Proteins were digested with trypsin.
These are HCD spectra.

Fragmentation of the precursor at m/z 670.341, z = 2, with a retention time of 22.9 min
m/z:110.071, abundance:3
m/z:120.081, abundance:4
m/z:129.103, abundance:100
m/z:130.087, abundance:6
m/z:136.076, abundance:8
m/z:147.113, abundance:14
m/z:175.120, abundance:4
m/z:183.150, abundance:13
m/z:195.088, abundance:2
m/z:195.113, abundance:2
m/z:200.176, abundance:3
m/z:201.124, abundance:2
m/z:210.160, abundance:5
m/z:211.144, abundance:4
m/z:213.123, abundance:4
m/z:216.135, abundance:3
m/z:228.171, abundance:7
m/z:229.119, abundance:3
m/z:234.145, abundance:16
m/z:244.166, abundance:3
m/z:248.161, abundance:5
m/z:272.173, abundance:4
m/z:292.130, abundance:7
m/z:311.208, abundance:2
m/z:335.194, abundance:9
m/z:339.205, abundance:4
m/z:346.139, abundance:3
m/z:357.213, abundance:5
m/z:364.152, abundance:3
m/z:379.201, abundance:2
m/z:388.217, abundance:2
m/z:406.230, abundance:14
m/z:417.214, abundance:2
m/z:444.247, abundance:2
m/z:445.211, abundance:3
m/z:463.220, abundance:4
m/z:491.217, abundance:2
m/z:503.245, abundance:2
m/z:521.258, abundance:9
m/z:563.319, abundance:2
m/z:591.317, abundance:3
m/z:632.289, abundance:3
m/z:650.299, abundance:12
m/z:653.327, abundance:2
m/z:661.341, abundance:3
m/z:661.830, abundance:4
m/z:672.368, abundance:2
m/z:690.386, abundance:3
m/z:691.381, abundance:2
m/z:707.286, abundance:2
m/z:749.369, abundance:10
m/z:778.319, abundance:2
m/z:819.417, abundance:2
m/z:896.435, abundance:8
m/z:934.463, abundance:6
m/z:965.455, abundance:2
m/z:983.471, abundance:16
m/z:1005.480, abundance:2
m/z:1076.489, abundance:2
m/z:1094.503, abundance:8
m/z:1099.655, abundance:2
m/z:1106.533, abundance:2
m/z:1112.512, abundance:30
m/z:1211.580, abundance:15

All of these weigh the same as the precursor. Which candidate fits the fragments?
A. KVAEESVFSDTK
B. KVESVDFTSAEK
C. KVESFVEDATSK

C
For the b and y ions, the match counts are 5 for A, 8 for B and 21 for C.

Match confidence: almost certain, 99%
Identified fragments:
  147.113 y1
  234.145 y2
  335.194 y3
  406.230 y4
  521.258 y5
  650.299 y6
  749.369 y7
  896.435 y8
  983.471 y9
  1112.512 y10
  1211.580 y11
  228.171 b2
  357.213 b3
  444.247 b4
  591.317 b5
  690.386 b6
  819.417 b7
  934.463 b8
  1005.480 b9
  503.245 b9++
  1106.533 b10
  129.103 y1-H2O
  130.087 y1-NH3
  216.135 y2-H2O
  388.217 y4-H2O
  632.289 y6-H2O
  965.455 y9-H2O
  1094.503 y10-H2O
  210.160 b2-H2O
  211.144 b2-NH3
  339.205 b3-H2O
  672.368 b6-H2O
  200.176 a2
  563.319 a5
  661.341 precursor-H2O++
  661.830 precursor-NH3++
  201.124 int. VE-CO
  229.119 int. VE
  346.139 int. ESF-H2O
  364.152 int. ESF
  463.220 int. VESF
  491.217 int. FVED
  120.081 imm F